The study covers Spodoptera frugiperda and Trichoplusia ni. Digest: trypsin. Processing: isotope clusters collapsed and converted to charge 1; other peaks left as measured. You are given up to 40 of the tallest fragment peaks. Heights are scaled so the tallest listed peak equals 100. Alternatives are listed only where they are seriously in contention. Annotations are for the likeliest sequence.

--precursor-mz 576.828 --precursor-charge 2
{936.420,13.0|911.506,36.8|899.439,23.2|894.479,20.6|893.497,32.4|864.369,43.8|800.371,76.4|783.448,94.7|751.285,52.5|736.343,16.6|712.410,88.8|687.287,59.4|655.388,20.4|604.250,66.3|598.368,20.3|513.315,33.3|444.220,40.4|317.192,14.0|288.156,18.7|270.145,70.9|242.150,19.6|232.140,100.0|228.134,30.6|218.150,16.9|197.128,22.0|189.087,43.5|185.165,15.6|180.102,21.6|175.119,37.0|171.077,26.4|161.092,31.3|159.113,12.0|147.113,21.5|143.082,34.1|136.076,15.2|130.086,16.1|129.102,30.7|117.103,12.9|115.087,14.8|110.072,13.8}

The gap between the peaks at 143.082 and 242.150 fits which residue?
The interval measures 99.068 and matches valine (V), residue mass 99.068.

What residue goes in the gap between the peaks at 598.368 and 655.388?
Observed 57.020, residue mass 57.021, matched to glycine (G).

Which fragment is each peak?
783.448 = y9, 712.410 = y8, 175.119 = y1, 911.506 = y10, 143.082 = b2, 894.479 = y10-NH3, 655.388 = y7, 598.368 = y6, 242.150 = b3, 115.087 = a2, 317.192 = y3

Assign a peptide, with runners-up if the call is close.
AAVQAGGPALAAR
Confidence: 0.99

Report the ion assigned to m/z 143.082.
m/z 143.082 is assigned as b2, that is, the first 2 residues (AA), charge 1+.

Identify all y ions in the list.
y1, y3, y6, y7, y8, y9 and y10.

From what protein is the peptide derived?
Helicase domino (LOC118266794, A0A9R0F3K4, Spodoptera frugiperda), residues 1010 to 1022.

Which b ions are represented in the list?
b2 and b3.